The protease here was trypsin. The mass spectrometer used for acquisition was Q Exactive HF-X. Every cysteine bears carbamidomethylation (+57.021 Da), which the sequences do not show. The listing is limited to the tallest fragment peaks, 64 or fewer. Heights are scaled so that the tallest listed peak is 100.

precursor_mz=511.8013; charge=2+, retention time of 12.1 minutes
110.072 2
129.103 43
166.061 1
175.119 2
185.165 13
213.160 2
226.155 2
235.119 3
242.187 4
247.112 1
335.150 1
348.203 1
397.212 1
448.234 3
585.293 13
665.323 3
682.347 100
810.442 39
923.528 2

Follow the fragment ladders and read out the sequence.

Converting the precursor at m/z 511.8013 (2+) to neutral mass gives 1021.588 Da.

Here is the y series, read from the C-terminus and starting from water plus a proton (19.018):
y1 175.119: +156.101 = R
y2 335.150: +160.031 = C(+57.02)
y3 448.234: +113.084 = L/I
y4 585.293: +137.059 = H
y5 682.347: +97.054 = P
y6 810.442: +128.095 = K
y7 923.528: +113.086 = L/I
What is left from the last y ion to MH+: 99.07 = V

The matching sequence is VIKPHICR, which has a calculated mass of 1021.586 Da. The ladders do not distinguish L from I.

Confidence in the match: 0.99
Fragment ions: 110.072 [immonium H], 175.119 [y1], 185.165 [a2], 213.160 [b2], 226.155 [internal KP], 235.119 [internal PH], 242.187 [internal IK], 335.150 [y2], 348.203 [internal PHI], 397.212 [y6-NH3(2+)], 448.234 [y3], 585.293 [y4], 665.323 [y5-NH3], 682.347 [y5], 810.442 [y6], 923.528 [y7]